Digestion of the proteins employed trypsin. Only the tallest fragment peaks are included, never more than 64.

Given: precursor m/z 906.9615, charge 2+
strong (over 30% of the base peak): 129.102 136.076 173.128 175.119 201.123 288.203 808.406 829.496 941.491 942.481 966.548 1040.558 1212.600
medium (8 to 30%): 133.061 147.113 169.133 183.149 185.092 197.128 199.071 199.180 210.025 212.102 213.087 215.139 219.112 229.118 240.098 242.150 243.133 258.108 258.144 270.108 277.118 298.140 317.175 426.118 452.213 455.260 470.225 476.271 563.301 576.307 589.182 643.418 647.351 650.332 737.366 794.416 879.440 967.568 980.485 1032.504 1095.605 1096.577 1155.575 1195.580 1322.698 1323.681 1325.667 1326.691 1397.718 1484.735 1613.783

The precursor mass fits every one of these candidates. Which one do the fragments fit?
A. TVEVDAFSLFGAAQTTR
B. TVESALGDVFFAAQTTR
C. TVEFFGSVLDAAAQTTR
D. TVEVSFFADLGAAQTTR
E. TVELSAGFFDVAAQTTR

It's B: TVESALGDVFFAAQTTR. Looking at matched b and y ions, we get 4 for A, 10 for B, 4 for C, 4 for D and 6 for E.

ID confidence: secure
Peak labels:
a2	173.128
y1	175.119
b2	201.123
int ALG	242.150
b5-H2O	470.225
y5	576.307
y6	647.351
y7	794.416
y8	941.491
y9	1040.558
y10	1155.575
y11-NH3	1195.580
y11	1212.600
y12	1325.667